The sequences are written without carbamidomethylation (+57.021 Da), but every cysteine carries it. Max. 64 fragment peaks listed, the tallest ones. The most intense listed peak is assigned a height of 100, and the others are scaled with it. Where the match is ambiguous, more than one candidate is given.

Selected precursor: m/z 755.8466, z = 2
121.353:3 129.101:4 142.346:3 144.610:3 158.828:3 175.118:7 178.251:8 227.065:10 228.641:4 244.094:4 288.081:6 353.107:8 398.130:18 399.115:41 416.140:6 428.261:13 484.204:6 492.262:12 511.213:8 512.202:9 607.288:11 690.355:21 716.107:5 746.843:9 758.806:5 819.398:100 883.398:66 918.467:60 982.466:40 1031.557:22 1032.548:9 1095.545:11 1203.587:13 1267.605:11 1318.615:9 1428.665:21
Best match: QDGDLVEFDAM[Oxidation]VR (99%)
Chemical formula: C63H99N17O24S | Precursor mass error: +1.1 ppm | Explained intensity: 82% | Bonds covered: 7 of 12 | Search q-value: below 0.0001 | Protein match: Aconitate hydratase A (acnA, P63433) | Measured neutral mass: 1509.679 Da
What each peak is:
819.398  y_7-CH4SO
883.398  y_7
918.467  y_8-CH4SO
399.115  b_4-NH3
982.466  y_8
1031.557  y_9-CH4SO
690.355  y_6-CH4SO
398.130  b_4-H2O
428.261  y_4-CH4SO
492.262  y_4
607.288  y_5
1095.545  y_9
1267.605  y_11
227.065  b_2-NH3
512.202  b_5-NH3
746.843  precursor-H2O++
511.213  b_5-H2O
175.118  y_1
416.140  b_4
288.081  int(DGD)
244.094  b_2

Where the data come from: Sample from Staphylococcus aureus. The digest was prepared with trypsin. Measurements were performed with Orbitrap Fusion Lumos as the instrument.